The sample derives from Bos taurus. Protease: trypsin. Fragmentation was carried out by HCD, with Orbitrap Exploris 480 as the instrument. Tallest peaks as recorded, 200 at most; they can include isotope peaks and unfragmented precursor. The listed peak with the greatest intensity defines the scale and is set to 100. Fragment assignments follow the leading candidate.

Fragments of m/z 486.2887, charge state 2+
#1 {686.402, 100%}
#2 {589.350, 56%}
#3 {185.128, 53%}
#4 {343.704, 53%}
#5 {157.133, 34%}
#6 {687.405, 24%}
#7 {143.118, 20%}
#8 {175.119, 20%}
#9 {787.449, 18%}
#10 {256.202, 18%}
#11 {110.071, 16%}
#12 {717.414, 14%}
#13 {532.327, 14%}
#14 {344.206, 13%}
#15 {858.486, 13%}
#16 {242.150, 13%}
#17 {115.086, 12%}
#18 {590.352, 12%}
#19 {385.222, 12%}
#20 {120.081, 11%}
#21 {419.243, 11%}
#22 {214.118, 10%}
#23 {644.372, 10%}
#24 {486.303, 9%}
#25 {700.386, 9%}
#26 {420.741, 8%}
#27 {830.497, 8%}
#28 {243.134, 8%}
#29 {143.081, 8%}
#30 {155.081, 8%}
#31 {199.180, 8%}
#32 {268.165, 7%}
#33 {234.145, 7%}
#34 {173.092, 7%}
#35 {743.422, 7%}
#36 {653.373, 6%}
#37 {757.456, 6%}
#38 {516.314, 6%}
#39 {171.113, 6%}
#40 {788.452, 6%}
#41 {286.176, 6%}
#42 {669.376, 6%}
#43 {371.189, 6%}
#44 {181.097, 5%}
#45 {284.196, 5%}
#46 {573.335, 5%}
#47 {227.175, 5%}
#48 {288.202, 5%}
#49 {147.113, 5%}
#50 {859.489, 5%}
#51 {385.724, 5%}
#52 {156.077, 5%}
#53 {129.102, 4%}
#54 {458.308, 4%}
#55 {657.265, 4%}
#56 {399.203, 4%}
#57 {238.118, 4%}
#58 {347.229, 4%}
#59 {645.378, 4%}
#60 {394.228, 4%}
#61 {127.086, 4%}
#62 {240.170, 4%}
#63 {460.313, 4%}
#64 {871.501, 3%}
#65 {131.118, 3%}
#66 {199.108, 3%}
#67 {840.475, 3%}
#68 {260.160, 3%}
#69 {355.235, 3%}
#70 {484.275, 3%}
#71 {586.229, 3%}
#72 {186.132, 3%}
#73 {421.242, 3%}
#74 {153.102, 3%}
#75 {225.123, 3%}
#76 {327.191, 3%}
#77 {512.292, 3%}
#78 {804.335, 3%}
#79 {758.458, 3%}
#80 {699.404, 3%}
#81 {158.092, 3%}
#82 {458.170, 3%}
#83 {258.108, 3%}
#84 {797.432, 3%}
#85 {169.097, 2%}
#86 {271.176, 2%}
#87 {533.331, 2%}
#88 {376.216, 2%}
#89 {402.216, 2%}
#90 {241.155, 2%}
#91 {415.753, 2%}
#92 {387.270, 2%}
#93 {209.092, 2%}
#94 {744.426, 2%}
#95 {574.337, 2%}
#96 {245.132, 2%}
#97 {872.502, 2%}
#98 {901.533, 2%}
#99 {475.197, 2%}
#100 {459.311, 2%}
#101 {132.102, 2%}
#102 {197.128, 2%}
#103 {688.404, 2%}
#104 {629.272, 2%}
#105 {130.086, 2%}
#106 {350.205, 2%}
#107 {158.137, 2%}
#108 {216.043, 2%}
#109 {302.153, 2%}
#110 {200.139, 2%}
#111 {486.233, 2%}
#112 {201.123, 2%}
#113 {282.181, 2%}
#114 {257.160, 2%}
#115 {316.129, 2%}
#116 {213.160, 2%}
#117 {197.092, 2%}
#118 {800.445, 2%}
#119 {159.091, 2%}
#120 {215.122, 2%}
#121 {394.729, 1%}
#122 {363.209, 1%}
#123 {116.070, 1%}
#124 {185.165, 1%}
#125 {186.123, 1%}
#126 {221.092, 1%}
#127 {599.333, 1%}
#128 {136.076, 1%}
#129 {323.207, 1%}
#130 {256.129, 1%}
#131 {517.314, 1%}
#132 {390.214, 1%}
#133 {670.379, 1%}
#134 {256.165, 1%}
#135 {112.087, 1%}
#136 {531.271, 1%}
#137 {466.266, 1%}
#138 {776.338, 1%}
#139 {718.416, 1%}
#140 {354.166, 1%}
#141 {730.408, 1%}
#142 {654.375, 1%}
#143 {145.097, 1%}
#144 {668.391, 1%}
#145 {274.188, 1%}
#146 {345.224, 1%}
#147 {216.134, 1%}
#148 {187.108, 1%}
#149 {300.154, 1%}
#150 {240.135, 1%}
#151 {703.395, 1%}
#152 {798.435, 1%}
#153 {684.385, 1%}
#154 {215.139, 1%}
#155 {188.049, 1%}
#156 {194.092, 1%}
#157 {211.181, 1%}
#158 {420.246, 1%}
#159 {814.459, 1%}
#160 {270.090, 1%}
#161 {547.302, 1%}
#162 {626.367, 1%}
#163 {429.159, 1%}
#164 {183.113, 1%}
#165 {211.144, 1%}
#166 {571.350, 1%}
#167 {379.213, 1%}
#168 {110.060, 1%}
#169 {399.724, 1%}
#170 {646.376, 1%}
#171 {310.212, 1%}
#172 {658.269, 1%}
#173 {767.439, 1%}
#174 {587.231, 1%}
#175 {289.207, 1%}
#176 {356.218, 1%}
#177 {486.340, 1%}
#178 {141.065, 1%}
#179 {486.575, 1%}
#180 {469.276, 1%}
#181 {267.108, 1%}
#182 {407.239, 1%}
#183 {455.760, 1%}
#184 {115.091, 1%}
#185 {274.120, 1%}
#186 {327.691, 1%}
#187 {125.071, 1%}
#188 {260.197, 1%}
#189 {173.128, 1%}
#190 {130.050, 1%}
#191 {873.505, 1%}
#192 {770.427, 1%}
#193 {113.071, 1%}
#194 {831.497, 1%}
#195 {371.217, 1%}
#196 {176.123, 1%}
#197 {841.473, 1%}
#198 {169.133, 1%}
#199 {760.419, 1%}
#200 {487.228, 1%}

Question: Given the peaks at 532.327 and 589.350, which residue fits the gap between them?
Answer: Spacing 57.023 -> glycine (G), residue mass 57.021.

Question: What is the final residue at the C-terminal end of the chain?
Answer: The residue is arginine (R).

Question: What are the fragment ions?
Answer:
y1 +R	175.119
y2 +I	288.202
y3 +M	419.243
y4 +L	532.327
y5 +G	589.350
y6 +P	686.402
y6 2+	343.704
y7 +T	787.449
y7 2+	394.228
y8 +A	858.486
b2 +LA	185.128
b3 +T	286.176
y1-NH3	158.092
y2-NH3	271.176
y3-NH3	402.216
y6-NH3	669.376
y7-NH3	770.427
y7-H2O 2+	385.222
y8-H2O	840.475
y8-H2O 2+	420.741
b3-H2O	268.165
a2	157.133
int. PG-CO	127.086
int. GL-CO	143.118
int. AT-CO	145.097
int. PG	155.081
int. GL	171.113
int. AT	173.092
int. TP-H2O	181.097
int. TP	199.108
int. TPG-H2O	238.118
int. LM	245.132
int. TPG	256.129
int. GLM	302.153
int. PGLM	399.203
int. PGLMI	512.292
imm. R-NH3	112.087
a2 M+1	158.137
y1 M+1	176.123
b2 M+1	186.132
y2 M+1	289.207
y6 2+ M+1	344.206
y7-H2O 2+ M+1	385.724
y7 2+ M+1	394.729
y3 M+1	420.246
y8-H2O 2+ M+1	421.242
y4 M+1	533.331
y5 M+1	590.352
y6-NH3 M+1	670.379
y6 M+1	687.405
y6 M+2	688.404
y7 M+1	788.452
y8-H2O M+1	841.473
y8 M+1	859.489

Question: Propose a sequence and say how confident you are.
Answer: LATPGLMIR
P(correct): 99%